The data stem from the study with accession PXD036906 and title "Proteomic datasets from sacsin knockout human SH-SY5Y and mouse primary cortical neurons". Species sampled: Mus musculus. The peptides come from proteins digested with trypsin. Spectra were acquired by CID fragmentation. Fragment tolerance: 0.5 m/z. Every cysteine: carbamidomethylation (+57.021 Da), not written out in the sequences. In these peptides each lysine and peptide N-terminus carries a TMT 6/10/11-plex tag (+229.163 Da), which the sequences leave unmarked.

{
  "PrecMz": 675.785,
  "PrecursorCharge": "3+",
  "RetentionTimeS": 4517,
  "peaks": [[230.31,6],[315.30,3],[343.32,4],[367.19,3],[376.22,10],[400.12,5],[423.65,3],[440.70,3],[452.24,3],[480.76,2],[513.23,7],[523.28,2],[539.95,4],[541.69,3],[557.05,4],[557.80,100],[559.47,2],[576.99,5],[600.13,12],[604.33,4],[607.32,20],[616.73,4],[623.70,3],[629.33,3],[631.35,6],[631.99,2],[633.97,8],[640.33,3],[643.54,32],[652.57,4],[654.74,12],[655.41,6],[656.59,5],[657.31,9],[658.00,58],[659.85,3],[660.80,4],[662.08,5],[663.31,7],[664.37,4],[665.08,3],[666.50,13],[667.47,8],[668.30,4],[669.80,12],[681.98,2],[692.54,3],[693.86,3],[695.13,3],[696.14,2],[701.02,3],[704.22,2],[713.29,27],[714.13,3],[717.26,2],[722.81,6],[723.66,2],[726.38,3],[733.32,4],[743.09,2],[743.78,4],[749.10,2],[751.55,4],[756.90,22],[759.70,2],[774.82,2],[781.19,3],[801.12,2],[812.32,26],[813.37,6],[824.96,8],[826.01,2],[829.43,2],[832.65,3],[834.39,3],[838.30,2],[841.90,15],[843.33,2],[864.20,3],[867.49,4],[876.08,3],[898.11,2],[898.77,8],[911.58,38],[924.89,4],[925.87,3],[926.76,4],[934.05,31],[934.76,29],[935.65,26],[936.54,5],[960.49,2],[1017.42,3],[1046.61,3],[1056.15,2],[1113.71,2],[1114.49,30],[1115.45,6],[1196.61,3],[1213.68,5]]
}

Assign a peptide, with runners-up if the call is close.
LGLSLVVPGGGIKK [99%]

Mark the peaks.
376.22  y1
733.32  y2
960.49  y5
1017.42  y6
1114.49  y7
557.80  y7²⁺
1213.68  y8
607.32  y8²⁺
657.31  y9²⁺
756.90  y11²⁺
841.90  y13²⁺
400.12  b2
513.23  b3
600.13  b4
812.32  b6
911.58  b7
713.29  b5 or y10²⁺
669.80  precursor-H2O³⁺
1115.45  y7 isotope

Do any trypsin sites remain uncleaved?
The chain stayed uncut after K13, which makes 1.

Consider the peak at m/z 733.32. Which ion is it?
The peak at m/z 733.32 comes from y2, that is, the last 2 residues (KK), charge 1+.

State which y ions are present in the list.
y1, y2, y5, y6, y7, y8, y9, y11 and y13.

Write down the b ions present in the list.
b2, b3, b4, b6 and b7.